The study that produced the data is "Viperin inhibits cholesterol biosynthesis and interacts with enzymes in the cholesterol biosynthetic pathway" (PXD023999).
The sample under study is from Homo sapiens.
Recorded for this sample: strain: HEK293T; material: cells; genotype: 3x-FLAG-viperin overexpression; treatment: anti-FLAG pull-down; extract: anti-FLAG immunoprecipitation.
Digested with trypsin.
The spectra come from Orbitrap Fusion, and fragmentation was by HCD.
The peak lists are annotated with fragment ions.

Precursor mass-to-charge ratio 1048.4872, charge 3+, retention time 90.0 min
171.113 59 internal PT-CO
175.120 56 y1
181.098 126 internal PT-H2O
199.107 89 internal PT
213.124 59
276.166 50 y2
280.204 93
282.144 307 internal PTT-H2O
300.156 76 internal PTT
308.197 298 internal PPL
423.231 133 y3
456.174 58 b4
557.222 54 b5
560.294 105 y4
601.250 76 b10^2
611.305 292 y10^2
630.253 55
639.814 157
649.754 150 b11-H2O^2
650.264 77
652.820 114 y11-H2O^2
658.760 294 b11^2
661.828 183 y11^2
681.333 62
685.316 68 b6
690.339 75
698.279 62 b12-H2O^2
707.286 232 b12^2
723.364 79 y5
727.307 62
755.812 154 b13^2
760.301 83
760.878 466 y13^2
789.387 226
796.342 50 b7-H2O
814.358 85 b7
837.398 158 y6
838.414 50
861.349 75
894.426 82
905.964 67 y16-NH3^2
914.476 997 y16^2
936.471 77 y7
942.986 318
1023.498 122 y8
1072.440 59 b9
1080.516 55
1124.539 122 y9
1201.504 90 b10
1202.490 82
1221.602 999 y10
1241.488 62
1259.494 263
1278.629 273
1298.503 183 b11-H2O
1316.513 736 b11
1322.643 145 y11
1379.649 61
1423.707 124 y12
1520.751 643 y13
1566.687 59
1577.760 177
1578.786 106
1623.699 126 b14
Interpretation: (+57.02)-GPDETKEEEEDPPLPTTPTSVNYHFTR
Confidence: medium